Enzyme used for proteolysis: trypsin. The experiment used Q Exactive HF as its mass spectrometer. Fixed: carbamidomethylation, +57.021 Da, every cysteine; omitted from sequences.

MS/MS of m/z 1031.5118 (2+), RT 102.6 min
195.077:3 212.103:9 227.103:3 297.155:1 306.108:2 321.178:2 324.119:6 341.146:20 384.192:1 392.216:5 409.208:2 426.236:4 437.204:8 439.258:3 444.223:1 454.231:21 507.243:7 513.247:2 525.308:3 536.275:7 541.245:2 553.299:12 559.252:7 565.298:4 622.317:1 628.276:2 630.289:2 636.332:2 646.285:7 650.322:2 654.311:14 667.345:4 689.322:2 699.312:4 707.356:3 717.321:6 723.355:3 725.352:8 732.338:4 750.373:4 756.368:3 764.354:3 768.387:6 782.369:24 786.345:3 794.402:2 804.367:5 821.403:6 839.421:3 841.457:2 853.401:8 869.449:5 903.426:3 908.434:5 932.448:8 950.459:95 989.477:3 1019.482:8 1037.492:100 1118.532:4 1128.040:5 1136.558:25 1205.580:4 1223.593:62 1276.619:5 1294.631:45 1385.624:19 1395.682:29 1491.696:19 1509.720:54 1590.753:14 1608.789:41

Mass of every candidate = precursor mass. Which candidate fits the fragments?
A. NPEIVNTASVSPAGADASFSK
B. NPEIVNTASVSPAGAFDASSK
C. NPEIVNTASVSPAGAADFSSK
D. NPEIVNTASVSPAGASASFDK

Choice B, NPEIVNTASVSPAGAFDASSK. b and y ion matches: 19 for A, 22 for B, 20 for C and 20 for D.

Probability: 99%
Identified fragments:
ion	m/z
b2-NH3	195.077
b2	212.103
int(PE)	227.103
int(PAGA)	297.155
y3	321.178
b3-NH3	324.119
b3	341.146
y4	392.216
a4	426.236
b4-NH3	437.204
int(PEIV)	439.258
int(PAGAF)	444.223
b4	454.231
y5	507.243
a5	525.308
b5-NH3	536.275
b5	553.299
int(PAGAFD)	559.252
b6-NH3	650.322
y6	654.311
b6	667.345
y7	725.352
b7-H2O	750.373
y8-H2O	764.354
b7	768.387
y8	782.369
b8	839.421
y9	853.401
y10-H2O	932.448
y10	950.459
y11-H2O	1019.482
y11	1037.492
y12	1136.558
y13-H2O	1205.580
y13	1223.593
y14-H2O	1276.619
y14	1294.631
y15	1395.682
y16	1509.720
y17	1608.789